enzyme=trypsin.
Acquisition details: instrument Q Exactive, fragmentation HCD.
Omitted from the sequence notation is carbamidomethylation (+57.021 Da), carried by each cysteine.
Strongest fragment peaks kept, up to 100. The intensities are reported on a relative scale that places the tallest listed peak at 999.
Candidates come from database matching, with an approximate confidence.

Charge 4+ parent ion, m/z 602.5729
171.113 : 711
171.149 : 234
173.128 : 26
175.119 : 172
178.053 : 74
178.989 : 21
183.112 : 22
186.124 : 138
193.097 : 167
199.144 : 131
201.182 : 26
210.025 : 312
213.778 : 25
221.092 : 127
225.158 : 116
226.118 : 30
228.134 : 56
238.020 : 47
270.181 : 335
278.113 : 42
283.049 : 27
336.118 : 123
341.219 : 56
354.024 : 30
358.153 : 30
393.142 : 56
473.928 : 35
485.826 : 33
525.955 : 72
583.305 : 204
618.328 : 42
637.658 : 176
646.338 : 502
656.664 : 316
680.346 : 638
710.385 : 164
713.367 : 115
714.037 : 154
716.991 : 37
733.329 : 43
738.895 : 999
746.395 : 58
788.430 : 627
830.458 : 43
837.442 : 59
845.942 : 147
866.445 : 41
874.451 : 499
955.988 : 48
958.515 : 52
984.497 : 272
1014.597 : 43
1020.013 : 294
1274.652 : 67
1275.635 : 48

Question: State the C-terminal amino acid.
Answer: The residue is arginine (R).

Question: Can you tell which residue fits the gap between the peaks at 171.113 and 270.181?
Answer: gap=99.068; residue=valine (V); residue mass=99.068

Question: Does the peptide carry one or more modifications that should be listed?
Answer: None.

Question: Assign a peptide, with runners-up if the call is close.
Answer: VAVVAGYGDVGKGCVQALRGFGAR
Assignment confidence: almost certain, 99%
Lower-ranked matches: none close

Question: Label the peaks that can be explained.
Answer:
mz,ion
171.113,b2
171.149,int VV-CO
175.119,y1
186.124,int GK
193.097,int GY-CO
199.144,int VV
221.092,int GY
228.134,int VQ
270.181,b3
278.113,int GYG
336.118,int YGD
341.219,int AVVA
393.142,int GYGD
473.928,y13+++
525.955,y15+++
583.305,y17+++
637.658,y18+++
646.338,y12++
656.664,y19+++
680.346,y20+++
710.385,y13++
713.367,y21+++
738.895,y14++
746.395,y22+++
788.430,y15++
830.458,y8-NH3
845.942,y16++
874.451,y17++
955.988,y18++
958.515,y9-NH3
984.497,y19++
1020.013,y20++
1274.652,y12-NH3

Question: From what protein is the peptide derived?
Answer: adenosylhomocysteinase (ahcy, B5DGE0), residues 216 to 239.

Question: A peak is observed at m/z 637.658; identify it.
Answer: That's y18+++ at m/z 637.658, in other words the last 18 residues (YGDVGKGCVQALRGFGAR), charge 3+.

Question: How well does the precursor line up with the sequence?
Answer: We calculate m/z 602.5720, so the error is +1.4 ppm.

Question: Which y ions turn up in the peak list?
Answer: y1, y12, y13, y14, y15, y16, y17, y18, y19, y20, y21 and y22.